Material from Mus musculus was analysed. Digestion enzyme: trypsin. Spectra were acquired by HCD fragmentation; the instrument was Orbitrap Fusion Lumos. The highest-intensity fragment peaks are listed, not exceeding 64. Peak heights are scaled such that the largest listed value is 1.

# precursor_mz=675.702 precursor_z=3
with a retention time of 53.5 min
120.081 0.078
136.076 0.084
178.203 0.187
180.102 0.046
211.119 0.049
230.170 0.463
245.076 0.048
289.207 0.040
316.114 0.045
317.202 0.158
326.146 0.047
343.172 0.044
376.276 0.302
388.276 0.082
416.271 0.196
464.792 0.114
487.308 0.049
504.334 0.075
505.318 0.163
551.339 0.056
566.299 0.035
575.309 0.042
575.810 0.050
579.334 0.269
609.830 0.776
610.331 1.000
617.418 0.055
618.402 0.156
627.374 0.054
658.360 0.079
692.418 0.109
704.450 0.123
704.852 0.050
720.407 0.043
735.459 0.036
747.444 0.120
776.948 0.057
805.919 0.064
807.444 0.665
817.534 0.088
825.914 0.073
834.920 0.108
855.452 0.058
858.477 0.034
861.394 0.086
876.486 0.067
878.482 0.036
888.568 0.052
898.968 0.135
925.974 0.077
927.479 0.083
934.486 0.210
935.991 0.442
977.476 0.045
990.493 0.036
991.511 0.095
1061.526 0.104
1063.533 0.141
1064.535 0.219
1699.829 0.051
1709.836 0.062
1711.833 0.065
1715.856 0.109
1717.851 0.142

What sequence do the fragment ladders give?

Precursor at m/z 675.702 and 3+, hence neutral mass 2024.084 Da.

y series | from C-terminus | start H2O + H+ (19.018):
y1 376.276: +357.258 = K(+229.16)
y2 505.318: +129.042 = E
y3 618.402: +113.084 = L/I
y4 747.444: +129.042 = E
y5 876.486: +129.042 = E
y6 991.511: +115.025 = D
Remaining mass between the last y ion and MH+: 1033.58 = residues left unassigned

Take a proton (1.007) as the start and read the b series from the N-terminus:
b1 317.202: +316.195 = S with the terminal +229.16
b2 416.271: +99.069 = V
b3 579.334: +163.063 = Y
b4 692.418: +113.084 = L/I
b5 807.444: +115.026 = D
b6 878.482: +71.038 = A

From b 878.482, y 991.511 and the neutral mass: 156.11 = R

Matched to (tmt)-SVYIDARDEELEK(tmt), 2024.083 Da calc. The mass differences alone cannot distinguish L from I.

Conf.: very high
Identified fragments:
y1: 376.28
y2: 505.32
y3: 618.40
y4: 747.44
y5: 876.49
y6: 991.51
y8 2+: 609.83
b1: 317.20
b2: 416.27
b3: 579.33
b4: 692.42
b5: 807.44
b6: 878.48
b8 2+: 575.31
y2-H2O: 487.31
y5-H2O: 858.48
b8-H2O 2+: 566.30
a1: 289.21
a2: 388.28
a3: 551.34
internal DE: 245.08
internal DAR: 343.17
imm(Y): 136.08
tag ion: 230.17
b8 2+ isotope: 575.81
y8 2+ isotope: 610.33